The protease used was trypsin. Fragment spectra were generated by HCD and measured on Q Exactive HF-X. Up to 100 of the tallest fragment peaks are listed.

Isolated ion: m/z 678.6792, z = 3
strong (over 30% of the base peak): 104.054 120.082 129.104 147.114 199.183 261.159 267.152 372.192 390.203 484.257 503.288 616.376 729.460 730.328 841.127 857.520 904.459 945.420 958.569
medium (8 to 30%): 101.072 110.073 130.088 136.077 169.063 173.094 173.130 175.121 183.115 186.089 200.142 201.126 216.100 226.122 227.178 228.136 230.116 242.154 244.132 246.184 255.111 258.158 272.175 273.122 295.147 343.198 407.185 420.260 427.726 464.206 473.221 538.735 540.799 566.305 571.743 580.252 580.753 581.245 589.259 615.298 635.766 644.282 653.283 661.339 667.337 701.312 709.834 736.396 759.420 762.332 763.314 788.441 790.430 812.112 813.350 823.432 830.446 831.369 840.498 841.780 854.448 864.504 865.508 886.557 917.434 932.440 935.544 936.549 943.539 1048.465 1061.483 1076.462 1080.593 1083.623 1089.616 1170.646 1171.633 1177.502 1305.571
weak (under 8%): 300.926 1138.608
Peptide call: RTPEMDTNMTQILLENK
ID confidence: very strong
Runners-up: none found
Elemental formula: C84H144N24O30S2
Calculated mass: 2032.9922 Da
Matched intensity: 59%
Taxon: Leuconostoc gasicomitatum
Neutral mass: 2033.016 Da
Peaks accounted for: y1 at 147.11, y2 at 261.16, y3 at 390.20, y4 at 503.29, y5 at 616.38, y6 at 729.46, y7 at 857.52, y8 at 958.57, y9 at 1089.62, b2 at 258.16, b4 at 484.26, b5 at 615.30, b6 at 730.33, b7 at 831.37, b8 at 945.42, b9 at 1076.46, b9 2+ at 538.74, b10 at 1177.50, b10 2+ at 589.26, b11 at 1305.57, b11 2+ at 653.28, b12 2+ at 709.83, y1-H2O at 129.10, y1-NH3 at 130.09, y2-NH3 at 244.13, y3-H2O at 372.19, y7-NH3 at 840.50, y7-H2O 2+ at 420.26, b7-H2O 2+ at 407.19, b8-H2O 2+ at 464.21, b10-H2O 2+ at 580.25, b11-H2O 2+ at 644.28, b12-NH3 2+ at 701.31, a9 at 1048.47, IL-CO internal at 199.18, TN internal at 216.10, IL internal at 227.18, TQ internal at 230.12, QI internal at 242.15, TQI internal at 343.20, immonium Q at 101.07, immonium M at 104.05, b10-H2O 2+ M+1 at 580.75